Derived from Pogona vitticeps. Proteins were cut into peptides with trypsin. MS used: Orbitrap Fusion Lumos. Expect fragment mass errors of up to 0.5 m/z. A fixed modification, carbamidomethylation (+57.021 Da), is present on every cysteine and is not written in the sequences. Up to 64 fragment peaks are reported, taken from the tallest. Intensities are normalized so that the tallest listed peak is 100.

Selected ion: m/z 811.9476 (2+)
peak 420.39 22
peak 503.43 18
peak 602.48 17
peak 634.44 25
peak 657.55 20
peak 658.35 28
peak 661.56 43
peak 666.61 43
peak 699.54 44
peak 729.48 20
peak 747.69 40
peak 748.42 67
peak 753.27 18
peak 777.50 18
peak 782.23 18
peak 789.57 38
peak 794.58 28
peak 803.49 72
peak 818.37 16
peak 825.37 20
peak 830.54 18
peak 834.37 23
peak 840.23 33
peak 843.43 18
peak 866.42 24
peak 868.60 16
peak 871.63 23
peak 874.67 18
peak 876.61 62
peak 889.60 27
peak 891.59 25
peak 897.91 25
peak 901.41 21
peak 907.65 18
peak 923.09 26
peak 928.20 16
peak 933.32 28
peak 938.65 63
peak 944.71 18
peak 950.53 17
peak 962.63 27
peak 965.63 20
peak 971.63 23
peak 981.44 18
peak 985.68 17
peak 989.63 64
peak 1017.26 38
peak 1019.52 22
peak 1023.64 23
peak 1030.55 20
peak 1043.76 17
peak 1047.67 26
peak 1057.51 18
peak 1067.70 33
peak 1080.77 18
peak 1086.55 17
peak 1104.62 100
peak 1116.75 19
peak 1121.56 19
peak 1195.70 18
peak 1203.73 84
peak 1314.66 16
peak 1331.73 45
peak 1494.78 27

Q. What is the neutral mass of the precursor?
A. From (m/z − 1.00728) × 2 we get 1621.881 Da.

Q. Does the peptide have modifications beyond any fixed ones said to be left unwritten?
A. No.

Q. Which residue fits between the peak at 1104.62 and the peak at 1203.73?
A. The gap equals 99.11 and corresponds to valine (V), which has a residue mass of 99.07.

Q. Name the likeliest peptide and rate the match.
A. KYQVDLSKGLTNTR - 99%

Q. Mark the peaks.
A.
420.39 b3
602.48 y11^2+
634.44 b5
661.56 y6
666.61 y12^2+
729.48 b6-H2O
789.57 y7
834.37 b7
876.61 y8
944.71 b8-H2O
962.63 b8
971.63 y9-H2O
989.63 y9
1019.52 b9
1104.62 y10
1203.73 y11
1331.73 y12
1494.78 y13

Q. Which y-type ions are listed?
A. y6, y7, y8, y9, y10, y11, y12 and y13.